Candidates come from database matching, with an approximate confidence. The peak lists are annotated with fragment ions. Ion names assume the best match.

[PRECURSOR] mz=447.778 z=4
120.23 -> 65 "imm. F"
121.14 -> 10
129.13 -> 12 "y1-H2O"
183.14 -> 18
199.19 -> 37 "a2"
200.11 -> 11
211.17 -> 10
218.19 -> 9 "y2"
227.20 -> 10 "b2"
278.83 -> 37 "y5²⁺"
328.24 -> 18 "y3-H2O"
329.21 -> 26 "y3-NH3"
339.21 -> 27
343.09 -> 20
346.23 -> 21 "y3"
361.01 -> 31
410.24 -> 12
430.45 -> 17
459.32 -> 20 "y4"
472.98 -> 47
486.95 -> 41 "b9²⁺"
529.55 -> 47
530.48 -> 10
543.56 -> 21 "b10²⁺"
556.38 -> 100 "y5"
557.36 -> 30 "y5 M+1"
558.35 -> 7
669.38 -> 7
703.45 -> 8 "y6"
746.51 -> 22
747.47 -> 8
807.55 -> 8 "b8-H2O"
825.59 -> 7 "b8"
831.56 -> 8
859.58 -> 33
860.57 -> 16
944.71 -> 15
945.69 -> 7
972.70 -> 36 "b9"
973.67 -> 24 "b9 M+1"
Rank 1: LLKGRGVTFLFPIQAK
Confidence: 0.99
Close rivals: -
Molecular formula: C86H142N22O19
Calculated mass: 1787.0822 Da
Matched intensity: 58%
Bonds covered: 8 of 15
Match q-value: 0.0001
Source protein: Nucleolar RNA helicase 2 (DDX21, Q9NR30)
Measured neutral mass: 1787.083 Da

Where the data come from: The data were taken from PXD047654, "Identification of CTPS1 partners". The sample was prepared from Homo sapiens. The study asks which proteins associate with the CTP synthetase CTPS1. GFP-tagged CTPS1 or GFP alone was stably expressed in CTPS1-knockout HEK293T cells and pulled down with anti-GFP beads for interactor identification by LC-MS/MS, with four independent samples per bait. The peptides result from digestion with trypsin. The instrument was Orbitrap Fusion, and the fragmentation method was HCD. Expect fragment mass errors of up to 0.5 m/z.